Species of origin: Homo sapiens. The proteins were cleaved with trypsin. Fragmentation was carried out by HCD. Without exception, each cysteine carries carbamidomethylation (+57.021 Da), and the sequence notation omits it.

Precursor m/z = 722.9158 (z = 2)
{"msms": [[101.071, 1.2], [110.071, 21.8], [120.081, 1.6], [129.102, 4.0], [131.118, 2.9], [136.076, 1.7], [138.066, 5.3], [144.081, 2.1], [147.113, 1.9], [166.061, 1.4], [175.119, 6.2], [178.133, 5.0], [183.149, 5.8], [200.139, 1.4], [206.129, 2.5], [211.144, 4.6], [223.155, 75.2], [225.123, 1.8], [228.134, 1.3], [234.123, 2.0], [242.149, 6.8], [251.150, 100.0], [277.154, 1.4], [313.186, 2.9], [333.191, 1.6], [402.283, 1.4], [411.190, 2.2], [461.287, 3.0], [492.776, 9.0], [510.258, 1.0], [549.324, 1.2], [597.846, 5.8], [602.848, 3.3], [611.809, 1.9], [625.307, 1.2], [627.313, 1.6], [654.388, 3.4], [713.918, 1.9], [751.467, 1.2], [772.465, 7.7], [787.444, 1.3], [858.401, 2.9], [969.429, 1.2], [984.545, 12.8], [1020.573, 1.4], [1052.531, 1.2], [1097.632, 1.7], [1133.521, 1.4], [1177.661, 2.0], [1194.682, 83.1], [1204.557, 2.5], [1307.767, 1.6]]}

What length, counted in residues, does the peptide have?
It contains 12 residues.

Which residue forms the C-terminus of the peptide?
Arginine, written R.

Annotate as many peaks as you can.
[(251.150, "b2"), (1194.682, "y10"), (223.155, "a2"), (110.071, "imm H"), (984.545, "y8"), (492.776, "y8^2"), (772.465, "y6"), (242.149, "int. LQ"), (175.119, "y1"), (183.149, "int. LP-CO"), (597.846, "y10^2"), (211.144, "int. LP"), (654.388, "y11^2"), (461.287, "b4"), (1177.661, "y10-NH3"), (713.918, "precursor-H2O^2"), (1097.632, "y9"), (1307.767, "y11"), (402.283, "y3"), (549.324, "y9^2"), (101.071, "imm Q")]

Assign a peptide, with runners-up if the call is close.
- HLPLPDLQEVKR 99%

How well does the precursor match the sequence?
Against the calculated m/z of 722.9172, the error is -1.9 ppm.

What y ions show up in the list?
y1, y3, y6, y8, y9, y10 and y11.

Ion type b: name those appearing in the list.
b2 and b4.

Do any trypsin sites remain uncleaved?
The sequence shows 1: after K11.